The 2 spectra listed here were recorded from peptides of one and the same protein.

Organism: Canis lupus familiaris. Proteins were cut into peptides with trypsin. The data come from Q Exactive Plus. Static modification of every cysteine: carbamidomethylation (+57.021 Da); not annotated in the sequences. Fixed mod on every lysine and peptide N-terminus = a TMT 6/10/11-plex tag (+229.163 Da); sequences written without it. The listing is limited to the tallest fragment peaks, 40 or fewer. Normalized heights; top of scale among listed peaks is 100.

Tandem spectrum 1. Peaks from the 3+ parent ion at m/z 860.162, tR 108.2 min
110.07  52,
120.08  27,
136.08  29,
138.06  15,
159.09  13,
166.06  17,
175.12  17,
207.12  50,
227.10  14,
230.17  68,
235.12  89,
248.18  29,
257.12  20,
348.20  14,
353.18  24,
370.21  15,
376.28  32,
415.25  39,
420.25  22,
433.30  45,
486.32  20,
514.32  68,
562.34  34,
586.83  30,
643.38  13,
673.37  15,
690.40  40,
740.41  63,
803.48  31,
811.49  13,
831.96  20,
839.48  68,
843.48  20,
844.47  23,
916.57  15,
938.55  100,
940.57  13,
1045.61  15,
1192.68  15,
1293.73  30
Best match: GQVPEVVPHITFELLQEGK
Certainty: firm, 99%
Peak labels:
110.07  52 (immonium H),
120.08  27 (immonium F),
136.08  29 (unknown),
138.06  15 (unknown),
159.09  13 (unknown),
166.06  17 (unknown),
175.12  17 (unknown),
207.12  50 (int(PH-28)),
227.10  14 (int(PE)),
230.17  68 (cleaved tag),
235.12  89 (int(PH)),
248.18  29 (unknown),
257.12  20 (unknown),
348.20  14 (int(PHI)),
353.18  24 (unknown),
370.21  15 (unknown),
376.28  32 (y1),
415.25  39 (b2),
420.25  22 (unknown),
433.30  45 (y2),
486.32  20 (a3),
514.32  68 (b3),
562.34  34 (y3),
586.83  30 (b9^2),
643.38  13 (b10^2),
673.37  15 (y4-17),
690.40  40 (y4),
740.41  63 (b5),
803.48  31 (y5),
811.49  13 (a6),
831.96  20 (b13^2),
839.48  68 (b6),
843.48  20 (unknown),
844.47  23 (unknown),
916.57  15 (y6),
938.55  100 (b7),
940.57  13 (unknown),
1045.61  15 (y7),
1192.68  15 (y8),
1293.73  30 (y9)

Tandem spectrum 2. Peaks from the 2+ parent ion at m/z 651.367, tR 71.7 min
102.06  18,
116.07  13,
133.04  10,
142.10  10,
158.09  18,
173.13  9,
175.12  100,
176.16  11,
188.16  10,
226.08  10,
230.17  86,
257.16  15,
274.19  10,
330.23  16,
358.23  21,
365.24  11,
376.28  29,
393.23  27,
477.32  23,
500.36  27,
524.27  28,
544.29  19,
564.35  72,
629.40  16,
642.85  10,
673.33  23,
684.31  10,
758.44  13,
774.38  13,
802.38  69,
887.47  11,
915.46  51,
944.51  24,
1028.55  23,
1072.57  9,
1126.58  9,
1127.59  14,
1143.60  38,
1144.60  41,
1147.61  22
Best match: QGEEELLVR
Certainty: firm, 99%
Peak labels:
102.06  18 (immonium E),
116.07  13 (unknown),
133.04  10 (unknown),
142.10  10 (unknown),
158.09  18 (y1-17),
173.13  9 (unknown),
175.12  100 (y1),
176.16  11 (unknown),
188.16  10 (unknown),
226.08  10 (unknown),
230.17  86 (cleaved tag),
257.16  15 (y2-17),
274.19  10 (y2),
330.23  16 (a1),
358.23  21 (b1),
365.24  11 (unknown),
376.28  29 (unknown),
393.23  27 (unknown),
477.32  23 (unknown),
500.36  27 (y4),
524.27  28 (unknown),
544.29  19 (b3),
564.35  72 (unknown),
629.40  16 (y5),
642.85  10 (prec-17^2),
673.33  23 (b4),
684.31  10 (unknown),
758.44  13 (y6),
774.38  13 (a5),
802.38  69 (b5),
887.47  11 (a6),
915.46  51 (b6),
944.51  24 (y8),
1028.55  23 (b7),
1072.57  9 (unknown),
1126.58  9 (unknown),
1127.59  14 (unknown),
1143.60  38 (unknown),
1144.60  41 (unknown),
1147.61  22 (unknown)

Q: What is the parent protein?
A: Alpha-1-B glycoprotein (A1BG, A0A8I3MIF9).

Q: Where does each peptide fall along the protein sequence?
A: QGEEELLVR (339-347), GQVPEVVPHITFELLQEGK (523-541).

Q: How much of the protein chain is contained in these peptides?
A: 28 of 597 residues covered (5%).